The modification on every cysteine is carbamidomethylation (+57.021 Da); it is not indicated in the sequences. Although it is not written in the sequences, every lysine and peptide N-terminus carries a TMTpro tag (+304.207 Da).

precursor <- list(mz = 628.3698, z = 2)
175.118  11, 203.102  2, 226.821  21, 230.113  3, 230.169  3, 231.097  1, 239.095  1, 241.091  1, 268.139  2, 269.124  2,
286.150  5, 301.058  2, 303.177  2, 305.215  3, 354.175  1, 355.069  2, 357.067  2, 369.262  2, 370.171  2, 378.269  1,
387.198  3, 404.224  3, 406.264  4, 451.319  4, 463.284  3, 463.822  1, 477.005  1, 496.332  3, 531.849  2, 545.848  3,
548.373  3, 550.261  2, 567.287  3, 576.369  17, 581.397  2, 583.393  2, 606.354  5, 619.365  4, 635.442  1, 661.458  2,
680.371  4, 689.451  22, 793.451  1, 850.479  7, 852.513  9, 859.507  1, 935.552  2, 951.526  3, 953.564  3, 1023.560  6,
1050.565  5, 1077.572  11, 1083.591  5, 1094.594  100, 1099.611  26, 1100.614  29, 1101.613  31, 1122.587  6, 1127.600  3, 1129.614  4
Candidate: TGLLYTQR
Probability correct: 90%
Modified residues: only the fixed ones | Elemental formula: C50[13C]7H95N13[15N]2O16 | Intensity explained: 27% | Backbone bonds with an ion: 7 of 7 | Neutral mass: 1254.725 Da
Peak assignments:
175.118  11 y1, 203.102  2 n/a, 226.821  21 n/a, 230.113  3 n/a, 230.169  3 n/a, 231.097  1 n/a, 239.095  1 n/a, 241.091  1 n/a, 268.139  2 n/a, 269.124  2 n/a,
286.150  5 y2-17, 301.058  2 n/a, 303.177  2 y2, 305.215  3 whole tag, 354.175  1 n/a, 355.069  2 n/a, 357.067  2 n/a, 369.262  2 n/a, 370.171  2 n/a, 378.269  1 a1,
387.198  3 y3-17, 404.224  3 y3, 406.264  4 b1, 451.319  4 n/a, 463.284  3 b2, 463.822  1 n/a, 477.005  1 n/a, 496.332  3 n/a, 531.849  2 n/a, 545.848  3 n/a,
548.373  3 a3, 550.261  2 y4-17, 567.287  3 y4, 576.369  17 b3, 581.397  2 n/a, 583.393  2 n/a, 606.354  5 n/a, 619.365  4 precursor-18^2, 635.442  1 n/a, 661.458  2 a4,
680.371  4 y5, 689.451  22 b4, 793.451  1 y6, 850.479  7 y7, 852.513  9 b5, 859.507  1 n/a, 935.552  2 b6-18, 951.526  3 n/a, 953.564  3 b6, 1023.560  6 n/a,
1050.565  5 n/a, 1077.572  11 n/a, 1083.591  5 n/a, 1094.594  100 n/a, 1099.611  26 n/a, 1100.614  29 n/a, 1101.613  31 n/a, 1122.587  6 n/a, 1127.600  3 n/a, 1129.614  4 n/a

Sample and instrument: Protease: trypsin. Spectrometer: Orbitrap Fusion Lumos.